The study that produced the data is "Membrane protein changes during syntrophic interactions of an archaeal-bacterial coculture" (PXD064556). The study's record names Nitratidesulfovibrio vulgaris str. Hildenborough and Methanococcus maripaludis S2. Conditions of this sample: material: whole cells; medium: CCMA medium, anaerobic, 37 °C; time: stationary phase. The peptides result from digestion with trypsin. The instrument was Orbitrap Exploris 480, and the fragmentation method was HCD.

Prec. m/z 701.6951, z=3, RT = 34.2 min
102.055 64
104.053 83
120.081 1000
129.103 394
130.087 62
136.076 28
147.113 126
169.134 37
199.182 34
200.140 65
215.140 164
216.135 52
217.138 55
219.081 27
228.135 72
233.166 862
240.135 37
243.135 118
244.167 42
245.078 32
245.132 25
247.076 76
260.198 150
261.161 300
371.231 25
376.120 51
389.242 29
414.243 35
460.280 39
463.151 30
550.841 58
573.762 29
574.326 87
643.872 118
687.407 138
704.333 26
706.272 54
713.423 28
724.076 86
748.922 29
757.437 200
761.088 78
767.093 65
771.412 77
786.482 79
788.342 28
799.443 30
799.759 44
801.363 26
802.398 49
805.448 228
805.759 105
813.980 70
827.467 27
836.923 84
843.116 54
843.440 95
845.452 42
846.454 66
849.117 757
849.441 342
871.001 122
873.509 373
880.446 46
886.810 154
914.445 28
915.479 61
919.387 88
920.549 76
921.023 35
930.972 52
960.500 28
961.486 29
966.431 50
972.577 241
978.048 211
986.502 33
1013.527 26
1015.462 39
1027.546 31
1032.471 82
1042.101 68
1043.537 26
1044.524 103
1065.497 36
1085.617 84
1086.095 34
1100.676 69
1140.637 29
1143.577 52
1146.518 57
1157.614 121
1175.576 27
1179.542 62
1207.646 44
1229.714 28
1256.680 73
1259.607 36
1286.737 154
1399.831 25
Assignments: 147.11 = y1 | 244.17 = y2 | 802.40 = y7 | 915.48 = y8 | 1044.52 = y9 | 1157.61 = y10 | 1256.68 = y11 | 771.41 = y14^2 | 836.92 = y15^2 | 880.45 = y16^2 | 930.97 = y17^2 | 243.14 = b2 | 129.10 = y1-H2O | 130.09 = y1-NH3 | 215.14 = a2 | 102.06 = imm. E | 104.05 = imm. M
Proposed peptide: LETSMGDIVIELDDEKAPK (90%)
Molecular formula: C90H151N21O34S | Error: +8.6 ppm | Matched intensity: 17% | Taxon: Nitratidesulfovibrio vulgaris | Measured neutral mass: 2102.063 Da | Order not shown by the fragments: L1-E2, G6-I8, D13-A17
Apparently also in the isolation window: FLMDESKDVNINIGEKVSVLNAEIK (4+), giving 260.20 = y2 | 261.16 = b2 | 389.24 = y3 | 460.28 = y4 | 574.33 = y5 | 687.41 = y6 | 873.51 = y8 | 966.43 = b8 | 972.58 = y9 | 1065.50 = b9 | 1100.68 = y10 | 1179.54 = b10 | 1229.71 = y11 | 1286.74 = y12 | 1399.83 = y13